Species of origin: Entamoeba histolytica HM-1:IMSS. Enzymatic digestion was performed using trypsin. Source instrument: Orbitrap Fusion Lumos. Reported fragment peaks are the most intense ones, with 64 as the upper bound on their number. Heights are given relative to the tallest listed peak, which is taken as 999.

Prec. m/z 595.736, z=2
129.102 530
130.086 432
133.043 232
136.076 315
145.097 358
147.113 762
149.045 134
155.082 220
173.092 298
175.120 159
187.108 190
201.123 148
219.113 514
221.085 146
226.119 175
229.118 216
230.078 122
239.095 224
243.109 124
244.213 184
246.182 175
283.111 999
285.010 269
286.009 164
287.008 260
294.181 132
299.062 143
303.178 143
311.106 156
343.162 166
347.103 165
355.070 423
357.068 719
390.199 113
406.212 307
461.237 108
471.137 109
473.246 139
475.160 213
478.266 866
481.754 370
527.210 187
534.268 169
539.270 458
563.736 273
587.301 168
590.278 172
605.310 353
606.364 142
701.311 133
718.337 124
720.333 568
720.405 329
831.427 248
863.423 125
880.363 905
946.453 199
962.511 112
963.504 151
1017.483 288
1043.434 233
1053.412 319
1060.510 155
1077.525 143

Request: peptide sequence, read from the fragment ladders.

Precursor neutral mass is 1189.457 Da (m/z 595.736, charge state 2+).

From the C-terminus, the y series, with water plus one proton (19.018) as its origin:
y1 147.113: +128.095 = K
y2 246.182: +99.069 = V
y3 406.212: +160.030 = C(+57.02)
y4 534.268: +128.056 = Q
y5 605.310: +71.042 = A
y6 720.333: +115.023 = D
y7 880.363: +160.030 = C(+57.02)
y8 1043.434: +163.071 = Y
Step from the final y ion to the whole peptide (MH+): 147.03 = M(+15.99)

With a proton (1.007) as the starting point, the b ladder from the N-terminus reads:
b2 311.106: +310.099 = a gap that could be M(+15.99) + Y
b3 471.137: +160.031 = C(+57.02)

M[Oxidation]YC[Carbamidomethyl]DAQC[Carbamidomethyl]VK matches; calculated mass 1189.457 Da.

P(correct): 99%
Explained peaks: y_1-H2O 129.102; y_1-NH3 130.086; C(cam) immonium 133.043; Y immonium 136.076; y_1 147.113; y_2 246.182; a_2 283.111; b_2 311.106; int C[Carbamidomethyl]DA 347.103; y_3 406.212; b_3 471.137; int C[Carbamidomethyl]DAQ 475.160; y_4 534.268; parent-CH4SO++ 563.736; y_5 605.310; y_6 720.333; y_7 880.363; y_8 1043.434
Likely also present: ATADLQEANEK, charge 2, m/z 595.29; its peaks: b_2 173.092; y_3 390.199; y_4 461.237; y_5 590.278; y_6 718.337; y_8 946.453; y_9 1017.483